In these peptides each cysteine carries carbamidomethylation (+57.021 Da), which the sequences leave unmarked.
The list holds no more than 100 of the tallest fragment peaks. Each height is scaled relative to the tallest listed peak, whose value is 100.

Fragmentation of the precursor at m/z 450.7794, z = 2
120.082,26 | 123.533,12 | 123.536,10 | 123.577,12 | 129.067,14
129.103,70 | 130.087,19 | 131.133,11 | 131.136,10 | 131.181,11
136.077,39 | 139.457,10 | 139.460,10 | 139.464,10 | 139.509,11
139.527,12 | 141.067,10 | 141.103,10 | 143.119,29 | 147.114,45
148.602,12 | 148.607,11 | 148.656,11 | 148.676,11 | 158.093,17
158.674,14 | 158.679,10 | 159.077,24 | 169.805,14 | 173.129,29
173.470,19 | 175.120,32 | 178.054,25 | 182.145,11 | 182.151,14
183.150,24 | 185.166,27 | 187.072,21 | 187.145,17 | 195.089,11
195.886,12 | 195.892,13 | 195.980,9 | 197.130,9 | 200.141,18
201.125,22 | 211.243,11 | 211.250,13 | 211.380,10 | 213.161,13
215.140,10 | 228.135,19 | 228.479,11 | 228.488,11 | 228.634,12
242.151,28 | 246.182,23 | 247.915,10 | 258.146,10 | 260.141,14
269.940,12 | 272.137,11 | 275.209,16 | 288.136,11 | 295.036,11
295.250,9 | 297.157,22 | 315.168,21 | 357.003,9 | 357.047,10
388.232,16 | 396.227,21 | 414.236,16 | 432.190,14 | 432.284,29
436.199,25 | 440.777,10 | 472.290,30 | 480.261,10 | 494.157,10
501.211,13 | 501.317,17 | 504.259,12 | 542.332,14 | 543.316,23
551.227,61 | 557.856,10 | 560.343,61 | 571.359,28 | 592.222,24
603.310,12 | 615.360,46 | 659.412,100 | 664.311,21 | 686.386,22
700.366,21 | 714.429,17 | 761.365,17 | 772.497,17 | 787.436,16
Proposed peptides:
1) GAIVQSVVK (0.99)
Mods: none; Calculated monoisotopic mass: 899.5440 Da; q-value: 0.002; From protein: 3-hydroxyacyl-[acyl-carrier-protein] dehydratase (fabZ, Q1Q2X5); Measured neutral mass: 899.544 Da
Peak identities: 129.067 is b2 | 129.103 is y1-H2O | 130.087 is y1-NH3 | 147.114 is y1 | 242.151 is b3 | 246.182 is y2 | 432.284 is y4 | 542.332 is y5-H2O | 543.316 is y5-NH3 | 560.343 is y5 | 659.412 is y6 | 772.497 is y7
Probably co-isolated: DAVNLVNR/2 at m/z 450.75, with 175.120 is y1 | 187.072 is b2 | 388.232 is y3 | 501.317 is y4 | 615.360 is y5 | 714.429 is y6

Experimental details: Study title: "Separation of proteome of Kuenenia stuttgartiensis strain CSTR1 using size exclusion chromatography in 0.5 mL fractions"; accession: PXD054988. The sample analysed here came from Candidatus Kuenenia stuttgartensis. Sample details: run type: fraction series; strain: CSTR1; material: cell extract; extract: size exclusion fraction F18 (0.5 mL); fraction: F18. Protease: trypsin. The mass spectrometer used was Orbitrap Fusion, with HCD as the fragmentation method.